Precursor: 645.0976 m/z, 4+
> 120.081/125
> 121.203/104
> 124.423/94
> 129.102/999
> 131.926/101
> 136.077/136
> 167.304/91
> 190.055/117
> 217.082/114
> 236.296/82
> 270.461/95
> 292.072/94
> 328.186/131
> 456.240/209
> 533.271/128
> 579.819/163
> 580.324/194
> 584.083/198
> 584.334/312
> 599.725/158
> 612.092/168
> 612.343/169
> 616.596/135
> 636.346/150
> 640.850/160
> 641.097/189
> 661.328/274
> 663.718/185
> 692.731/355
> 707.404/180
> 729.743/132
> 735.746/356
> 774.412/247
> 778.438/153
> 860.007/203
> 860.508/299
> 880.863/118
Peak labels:
- y5, 533.271
- y6, 661.328
- y7, 774.412
- y8^2+, 456.240
- y15^2+, 860.007
- y18^3+, 663.718
- y19^3+, 692.731
- y20^3+, 735.746
- y21^3+, 778.438
- y21^4+, 584.083
- a2, 217.082
- precursor-17^4+, 640.850
- y21^4+ isotope, 584.334
- precursor-17^4+ isotope, 641.097
- y15^2+ isotope, 860.508
Assignment: DEKESGNVSLLRLPKHLQESARA - probable
Modifications: none | Elemental formula: C109H185N35O37 | Intensity explained: 48% | From protein: E3 SUMO-protein ligase RanBP2-like (LOC113492734, A0A7E5VD10) | Protein positions: 2703-2725 | Order not fixed by the main ion series: D1-E2, G6-V8, S9-K15, E19-A23

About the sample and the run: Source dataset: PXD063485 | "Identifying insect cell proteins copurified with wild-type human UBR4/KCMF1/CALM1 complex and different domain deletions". Sample from Trichoplusia ni. The sample: strain: High Five cells; material: purified recombinant human UBR4/KCMF1/CALM1 complex with copurified insect proteins; extract: HisTrap affinity and size-exclusion purification. Peptides were produced with Asp-N as the protease. MS instrument: Orbitrap Exploris 480 | fragmentation: HCD.